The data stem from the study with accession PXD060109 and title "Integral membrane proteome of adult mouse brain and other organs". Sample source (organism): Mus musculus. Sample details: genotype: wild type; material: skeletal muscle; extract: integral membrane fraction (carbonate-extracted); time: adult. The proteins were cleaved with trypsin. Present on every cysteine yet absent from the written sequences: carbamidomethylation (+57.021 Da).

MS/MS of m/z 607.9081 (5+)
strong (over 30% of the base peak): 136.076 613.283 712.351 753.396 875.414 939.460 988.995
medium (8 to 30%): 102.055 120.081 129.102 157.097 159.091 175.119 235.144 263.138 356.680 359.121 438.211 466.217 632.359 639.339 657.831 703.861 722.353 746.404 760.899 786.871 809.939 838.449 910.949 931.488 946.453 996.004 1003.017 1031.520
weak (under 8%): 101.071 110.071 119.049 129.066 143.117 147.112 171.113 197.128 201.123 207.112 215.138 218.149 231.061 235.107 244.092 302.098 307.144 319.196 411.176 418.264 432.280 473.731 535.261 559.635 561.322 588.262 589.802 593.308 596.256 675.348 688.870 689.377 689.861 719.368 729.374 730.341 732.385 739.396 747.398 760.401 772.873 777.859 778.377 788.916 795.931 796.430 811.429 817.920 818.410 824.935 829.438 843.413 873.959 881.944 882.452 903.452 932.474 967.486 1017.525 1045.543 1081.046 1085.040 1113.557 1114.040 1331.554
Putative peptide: VGWARPELRPDVELGADDLAYVFN(-17.03)GHR (70%) / none of these (30%)
Observed mass: 3034.504 Da
Marked peaks:
101.071 → int GA-CO
102.055 → immonium E
110.071 → immonium H
120.081 → immonium F
129.066 → int GA
129.102 → a2
136.076 → immonium Y
143.117 → int LG-CO
157.097 → b2
159.091 → immonium W
171.113 → int LG
175.119 → y1
207.112 → int AY-CO
231.061 → int DD
235.107 → int AY
235.144 → int YV-CO
244.092 → int GAD
263.138 → int YV
302.098 → int ADD
307.144 → y5(2+)
356.680 → y6(2+)
359.121 → int GADD
438.211 → y7(2+)
466.217 → y4
473.731 → y8(2+)
596.256 → y5-NH3
613.283 → y5
639.339 → b11(2+)
688.870 → b12(2+)
689.377 → b12(2+) 13C
712.351 → y6
753.396 → b13(2+)
809.939 → b14(2+)
829.438 → b15-H2O(2+)
838.449 → b15(2+)
873.959 → b16(2+)
875.414 → y7
931.488 → b17(2+)
946.453 → y8
988.995 → b18(2+)
1045.543 → b19(2+)
1081.046 → b20(2+)